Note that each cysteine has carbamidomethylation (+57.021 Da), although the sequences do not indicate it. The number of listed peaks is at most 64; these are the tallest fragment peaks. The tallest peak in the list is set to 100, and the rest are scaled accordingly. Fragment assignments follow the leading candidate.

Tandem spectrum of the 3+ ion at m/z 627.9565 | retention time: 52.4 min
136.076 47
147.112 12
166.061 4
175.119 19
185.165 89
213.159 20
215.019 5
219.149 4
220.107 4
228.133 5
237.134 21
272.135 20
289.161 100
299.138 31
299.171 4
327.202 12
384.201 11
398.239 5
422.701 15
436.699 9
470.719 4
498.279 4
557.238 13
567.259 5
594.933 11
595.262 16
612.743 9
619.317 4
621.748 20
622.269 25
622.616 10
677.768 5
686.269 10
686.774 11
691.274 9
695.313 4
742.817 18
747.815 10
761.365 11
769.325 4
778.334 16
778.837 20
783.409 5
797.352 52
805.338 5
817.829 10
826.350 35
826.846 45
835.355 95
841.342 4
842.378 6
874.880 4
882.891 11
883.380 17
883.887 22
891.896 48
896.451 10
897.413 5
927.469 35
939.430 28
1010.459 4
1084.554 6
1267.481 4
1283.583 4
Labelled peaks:
imm(Y): 136.08
y1: 175.12
a2: 185.17
b2: 213.16
int(LN): 228.13
y2-NH3: 272.14
y2: 289.16
int(LNA): 299.17
b3: 327.20
b4: 398.24
b8^2: 436.70
y14^3: 557.24
y15^3: 594.93
y15^3 13C: 595.26
y11^2: 686.27
y11^2 13C: 686.77
y5: 695.31
y12^2: 742.82
y13-H2O^2: 769.33
y13^2: 778.33
y13^2 13C: 778.84
b14^2: 797.35
y14-H2O^2: 826.35
y14-NH3^2: 826.85
y14^2: 835.36
y6: 842.38
y15-H2O^2: 882.89
y15-NH3^2: 883.38
y15-NH3^2 13C: 883.89
y15^2: 891.90
y7: 939.43
y8: 1010.46
Likeliest peptide: VLNAIEGHAPFQYDNR and a calcium ion in place of two protons (+37.947 Da), position not fixed by the fragments 0.90

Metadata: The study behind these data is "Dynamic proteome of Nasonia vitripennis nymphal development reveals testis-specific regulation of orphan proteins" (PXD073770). Taxonomy: Nasonia vitripennis. Digestion enzyme: trypsin. These spectra were measured on Q Exactive HF.